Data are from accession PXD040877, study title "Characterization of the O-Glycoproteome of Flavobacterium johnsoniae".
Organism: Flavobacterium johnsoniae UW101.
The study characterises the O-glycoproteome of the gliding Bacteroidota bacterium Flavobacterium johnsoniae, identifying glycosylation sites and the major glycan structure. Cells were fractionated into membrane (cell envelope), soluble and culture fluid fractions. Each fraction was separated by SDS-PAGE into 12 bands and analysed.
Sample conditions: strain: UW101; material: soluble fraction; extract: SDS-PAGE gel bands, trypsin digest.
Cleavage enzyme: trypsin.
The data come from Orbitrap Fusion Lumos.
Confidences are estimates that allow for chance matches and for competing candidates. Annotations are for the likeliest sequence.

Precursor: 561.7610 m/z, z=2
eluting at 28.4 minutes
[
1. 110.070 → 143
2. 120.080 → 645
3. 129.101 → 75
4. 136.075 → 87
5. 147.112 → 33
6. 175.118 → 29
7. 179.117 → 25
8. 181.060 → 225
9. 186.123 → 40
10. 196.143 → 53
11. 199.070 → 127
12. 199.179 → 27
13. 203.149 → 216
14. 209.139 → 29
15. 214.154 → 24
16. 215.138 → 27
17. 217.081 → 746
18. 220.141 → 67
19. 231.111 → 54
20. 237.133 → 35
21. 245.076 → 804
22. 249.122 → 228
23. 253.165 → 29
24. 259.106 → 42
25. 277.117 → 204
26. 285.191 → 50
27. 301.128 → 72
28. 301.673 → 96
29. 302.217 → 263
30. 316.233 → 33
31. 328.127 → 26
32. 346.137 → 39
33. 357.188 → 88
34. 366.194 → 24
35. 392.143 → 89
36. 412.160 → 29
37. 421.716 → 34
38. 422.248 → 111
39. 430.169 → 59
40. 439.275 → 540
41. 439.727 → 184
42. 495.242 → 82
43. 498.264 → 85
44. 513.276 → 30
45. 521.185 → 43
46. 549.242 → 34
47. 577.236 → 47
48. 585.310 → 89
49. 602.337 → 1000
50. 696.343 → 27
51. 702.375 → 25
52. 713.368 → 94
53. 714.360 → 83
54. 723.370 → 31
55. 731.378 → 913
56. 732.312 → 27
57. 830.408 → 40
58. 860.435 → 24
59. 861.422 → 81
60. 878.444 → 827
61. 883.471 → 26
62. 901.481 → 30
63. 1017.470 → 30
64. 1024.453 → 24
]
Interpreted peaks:
203.15: y1
302.22: y2
439.28: y3
602.34: y4
301.67: y4++
731.38: y5
366.19: y5++
878.44: y6
439.73: y6++
245.08: b2
392.14: b3
521.19: b4
186.12: y1-NH3
285.19: y2-NH3
422.25: y3-NH3
585.31: y4-NH3
713.37: y5-H2O
357.19: y5-H2O++
860.44: y6-H2O
861.42: y6-NH3
495.24: y7-H2O++
217.08: a2
209.14: int. HV-CO
237.13: int. HV
249.12: int. EF-CO
259.11: int. EF-H2O
277.12: int. EF
301.13: int. YH
412.16: int. EYH-H2O
430.17: int. EYH
577.24: int. FEYH
110.07: immonium H
120.08: immonium F
136.08: immonium Y
Candidate: DEFEYHVR[Dimethyl]
Estimated confidence: 90%
Modifications: dimethylation on R8
Calculated monoisotopic mass: 1121.5142 Da
Error: -6.0 ppm
Protein: NADH-quinone oxidoreductase subunit F (nuoF, A5FKK2)
Organism: Flavobacterium johnsoniae
Precursor neutral mass: 1121.507 Da
Order not fixed by the main ion series: D1-E2